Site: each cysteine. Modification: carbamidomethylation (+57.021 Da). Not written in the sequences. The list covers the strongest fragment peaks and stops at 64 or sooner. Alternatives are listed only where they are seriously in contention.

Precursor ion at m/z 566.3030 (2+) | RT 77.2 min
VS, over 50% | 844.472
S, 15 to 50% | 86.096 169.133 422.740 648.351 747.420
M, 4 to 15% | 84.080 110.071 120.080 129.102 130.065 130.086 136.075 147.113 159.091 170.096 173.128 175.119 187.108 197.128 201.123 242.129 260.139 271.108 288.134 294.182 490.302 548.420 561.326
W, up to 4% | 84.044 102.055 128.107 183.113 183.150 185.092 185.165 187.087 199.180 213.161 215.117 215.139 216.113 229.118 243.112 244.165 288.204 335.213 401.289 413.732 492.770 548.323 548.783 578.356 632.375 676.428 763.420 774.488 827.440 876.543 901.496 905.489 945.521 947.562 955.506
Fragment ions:
* 86.096 = immonium L/I
* 159.091 = immonium W
* 169.133 = internal PV-CO
* 175.119 = y1
* 187.108 = internal VS
* 197.128 = internal PV
* 260.139 = a2
* 288.134 = b2
* 288.204 = y2
* 401.289 = y3
* 413.732 = y7-H2O 2+
* 422.740 = y7 2+
* 648.351 = y5
* 747.420 = y6
* 827.440 = y7-NH3
* 844.472 = y7
* 945.521 = y8
Putative IDs: {"WTPVSCLLR": "very high"}
Modified residues: only the fixed ones; Calculated mass: 1130.5907 Da; Error: +0.7 ppm; Bond coverage: 7 of 8; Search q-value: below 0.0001; Protein match: Uncharacterized protein (TGME49_267650, S8EYV4); Residues: 576-584; Taxon: Toxoplasma gondii; Observed mass: 1130.591 Da; Order taken from the database: S5-C6

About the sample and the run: Species sampled: Toxoplasma gondii ME49. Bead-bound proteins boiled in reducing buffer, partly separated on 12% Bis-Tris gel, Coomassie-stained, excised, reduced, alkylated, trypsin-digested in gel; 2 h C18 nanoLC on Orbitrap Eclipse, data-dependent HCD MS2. Sample conditions: strain: ME49; extract: in-gel tryptic digest. Proteolysis was carried out with trypsin. Acquired on Orbitrap Eclipse.